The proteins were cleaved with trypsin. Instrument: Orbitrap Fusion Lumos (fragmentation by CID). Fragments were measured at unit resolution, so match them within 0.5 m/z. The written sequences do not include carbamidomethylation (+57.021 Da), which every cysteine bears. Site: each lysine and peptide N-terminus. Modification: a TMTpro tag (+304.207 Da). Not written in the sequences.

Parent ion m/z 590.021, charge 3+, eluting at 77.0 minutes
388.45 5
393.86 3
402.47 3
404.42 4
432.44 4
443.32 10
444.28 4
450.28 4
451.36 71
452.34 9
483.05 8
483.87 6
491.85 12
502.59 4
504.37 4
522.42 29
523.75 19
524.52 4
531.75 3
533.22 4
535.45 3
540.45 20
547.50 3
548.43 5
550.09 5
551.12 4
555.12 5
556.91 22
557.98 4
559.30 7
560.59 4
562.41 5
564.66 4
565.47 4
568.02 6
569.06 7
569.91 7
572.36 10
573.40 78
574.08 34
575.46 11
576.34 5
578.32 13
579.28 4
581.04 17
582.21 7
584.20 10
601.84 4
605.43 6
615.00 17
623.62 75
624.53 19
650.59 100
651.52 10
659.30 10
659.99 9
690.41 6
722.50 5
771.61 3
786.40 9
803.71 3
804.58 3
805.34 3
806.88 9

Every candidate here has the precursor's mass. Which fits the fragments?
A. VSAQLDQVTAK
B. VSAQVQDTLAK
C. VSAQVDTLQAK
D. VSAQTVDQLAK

Result: A, VSAQLDQVTAK.

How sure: almost certain
Annotation:
b(1)	404.42
y(1)	451.36
y(1) isotope	452.34
y(2)	522.42
b(7)++	523.75
b(3)	562.41
b(8)++	573.40
precursor-H2O+++	584.20
b(9)-H2O++	615.00
y(3)	623.62
y(3) isotope	624.53
b(10)-H2O++	650.59
b(10)++	659.30
b(4)	690.41
y(4)	722.50